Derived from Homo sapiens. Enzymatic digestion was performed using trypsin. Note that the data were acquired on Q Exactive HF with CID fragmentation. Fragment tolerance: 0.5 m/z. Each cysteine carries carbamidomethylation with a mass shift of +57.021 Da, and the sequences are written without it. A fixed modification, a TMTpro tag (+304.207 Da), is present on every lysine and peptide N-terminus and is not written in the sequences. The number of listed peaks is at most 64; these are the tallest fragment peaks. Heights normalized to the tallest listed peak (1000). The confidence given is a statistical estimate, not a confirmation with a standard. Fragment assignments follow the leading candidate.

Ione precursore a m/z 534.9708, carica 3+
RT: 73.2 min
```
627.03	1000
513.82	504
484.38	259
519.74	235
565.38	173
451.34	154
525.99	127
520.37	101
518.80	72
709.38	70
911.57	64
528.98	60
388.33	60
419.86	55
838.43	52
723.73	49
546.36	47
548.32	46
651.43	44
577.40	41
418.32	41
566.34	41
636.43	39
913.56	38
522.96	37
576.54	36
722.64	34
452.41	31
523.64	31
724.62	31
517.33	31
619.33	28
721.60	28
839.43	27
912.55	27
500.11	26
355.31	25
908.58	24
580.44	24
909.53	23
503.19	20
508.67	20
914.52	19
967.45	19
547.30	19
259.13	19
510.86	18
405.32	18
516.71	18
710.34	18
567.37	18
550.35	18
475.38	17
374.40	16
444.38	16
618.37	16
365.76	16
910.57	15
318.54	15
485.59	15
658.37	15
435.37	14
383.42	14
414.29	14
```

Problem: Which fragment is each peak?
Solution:
419.86 → b4++
451.34 → y1+
452.41 → y1+ isotope
484.38 → b5++
519.74 → b6++
546.36 → b2+
547.30 → b2+ isotope
548.32 → y2-NH3+
565.38 → y2+
566.34 → y2+ isotope
636.43 → y3+
709.38 → b3+
710.34 → b3+ isotope
838.43 → b4+
839.43 → b4+ isotope

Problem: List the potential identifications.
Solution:
  QIYEEANK [0.99]

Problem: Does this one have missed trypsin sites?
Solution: Zero missed sites.

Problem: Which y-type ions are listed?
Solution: y1, y2 and y3.

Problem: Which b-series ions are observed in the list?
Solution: b2, b3, b4, b5 and b6.